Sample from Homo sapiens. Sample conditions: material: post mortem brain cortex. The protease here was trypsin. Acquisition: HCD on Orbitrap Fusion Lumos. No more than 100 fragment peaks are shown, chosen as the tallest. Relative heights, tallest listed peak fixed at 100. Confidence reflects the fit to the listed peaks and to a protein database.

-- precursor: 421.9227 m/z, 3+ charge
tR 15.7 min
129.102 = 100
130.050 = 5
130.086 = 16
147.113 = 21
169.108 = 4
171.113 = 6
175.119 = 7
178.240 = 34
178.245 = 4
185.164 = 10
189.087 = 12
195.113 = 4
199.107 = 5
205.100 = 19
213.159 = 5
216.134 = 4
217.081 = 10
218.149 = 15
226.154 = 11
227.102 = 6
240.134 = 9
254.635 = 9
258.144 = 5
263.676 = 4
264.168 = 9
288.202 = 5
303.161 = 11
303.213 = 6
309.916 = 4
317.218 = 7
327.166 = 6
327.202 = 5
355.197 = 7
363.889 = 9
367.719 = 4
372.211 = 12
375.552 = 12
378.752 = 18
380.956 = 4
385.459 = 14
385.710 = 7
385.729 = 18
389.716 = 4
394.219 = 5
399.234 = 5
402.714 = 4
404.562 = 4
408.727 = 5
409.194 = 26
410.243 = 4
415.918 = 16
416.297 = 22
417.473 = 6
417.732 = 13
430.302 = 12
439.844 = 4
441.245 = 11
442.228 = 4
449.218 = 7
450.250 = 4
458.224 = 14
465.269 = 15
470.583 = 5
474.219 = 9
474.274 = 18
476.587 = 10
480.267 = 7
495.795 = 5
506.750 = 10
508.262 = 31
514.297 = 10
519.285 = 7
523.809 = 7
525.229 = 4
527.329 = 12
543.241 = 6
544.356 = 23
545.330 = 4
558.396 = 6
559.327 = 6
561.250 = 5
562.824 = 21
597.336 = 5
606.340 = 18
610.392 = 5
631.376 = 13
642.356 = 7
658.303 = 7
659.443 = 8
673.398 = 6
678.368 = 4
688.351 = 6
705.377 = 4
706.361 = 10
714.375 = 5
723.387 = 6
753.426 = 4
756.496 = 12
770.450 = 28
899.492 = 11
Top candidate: HRDVPTKLVAK, probability 99%
Modifications: none; Formula: C56H98N18O15; Theoretical neutral mass: 1262.7459 Da; Error: +0.3 ppm; Share of listed intensity explained: 41%; Cleavages seen: 8 of 10; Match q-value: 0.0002; Protein match: Phytanoyl-CoA hydroxylase-interacting protein (PHYHIP, Q92561); Location: 54-64; Species: Homo sapiens
Peak identities:
mz,ion
147.113,y1
218.149,y2
317.218,y3
430.302,y4
558.396,y5
659.443,y6
756.496,y7
378.752,y7^2
409.194,b3
205.100,b3^2
508.262,b4
254.635,b4^2
303.161,b5^2
706.361,b6
417.732,b7^2
474.274,b8^2
523.809,b9^2
559.327,b10^2
129.102,y1-H2O
130.086,y1-NH3
688.351,b6-H2O
408.727,b7-H2O^2
465.269,b8-H2O^2
480.267,a4
678.368,a6
415.918,precursor-H2O^3
327.202,int(PTK)
610.392,int(PTKLVA)